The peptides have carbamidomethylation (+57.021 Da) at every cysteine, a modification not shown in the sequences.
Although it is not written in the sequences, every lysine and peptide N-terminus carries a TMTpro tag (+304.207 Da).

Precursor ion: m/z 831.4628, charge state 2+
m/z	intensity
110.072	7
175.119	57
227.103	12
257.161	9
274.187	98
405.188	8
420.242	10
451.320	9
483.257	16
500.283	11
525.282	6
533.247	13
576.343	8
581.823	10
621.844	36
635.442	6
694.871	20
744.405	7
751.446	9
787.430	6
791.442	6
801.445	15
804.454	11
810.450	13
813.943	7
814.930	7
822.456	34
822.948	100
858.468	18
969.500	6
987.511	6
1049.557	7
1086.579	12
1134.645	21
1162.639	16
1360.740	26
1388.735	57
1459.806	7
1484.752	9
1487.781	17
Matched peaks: y1+ +R at 175.12; y2+ +V at 274.19; y4+ +PE at 500.28; y7+ +SSL at 787.43; y8+ +A at 858.47; y9+ +E at 987.51; y10+ +V at 1086.58; y11++ +R at 621.84; b1+ +D at 420.24; b2+ +R at 576.34; b4+ +VE at 804.45; b7+ +ASS at 1049.56; b7++ at 525.28; b8+ +L at 1162.64; b8++ at 581.82; b10+ +PE at 1388.74; b10++ at 694.87; b11++ +V at 744.41; y2-NH3+ at 257.16; y4-NH3+ at 483.26; y9-H2O+ at 969.50; a8+ at 1134.65; a10+ at 1360.74; precursor-H2O++ at 822.46; precursor-NH3++ at 822.95; internal PE at 227.10
Interpretation: DRVEASSLPEVR
Est. probability: 0.99
Mods: only the fixed ones; Molecular formula: C64[13C]7H121N19[15N]2O24; Error: +2.5 ppm; Intensity explained: 82%; Bonds covered: 9 of 11; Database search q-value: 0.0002; Species: Homo sapiens

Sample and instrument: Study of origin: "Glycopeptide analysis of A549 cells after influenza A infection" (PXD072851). Cells lysed in strong lysis buffer, trypsin digestion, TMT labelling, glycopeptide enrichment with phenylboronic acid beads (glyco proteome), off-line pre-fractionation, nano-LC-MS/MS on Orbitrap (Q Exactive Plus / Exploris 480). Conditions of this sample: organism: Homo sapiens; influenza A virus; strain: A549; material: cells; fraction: F14. The proteins were cleaved with trypsin. Precursor fragmentation: HCD.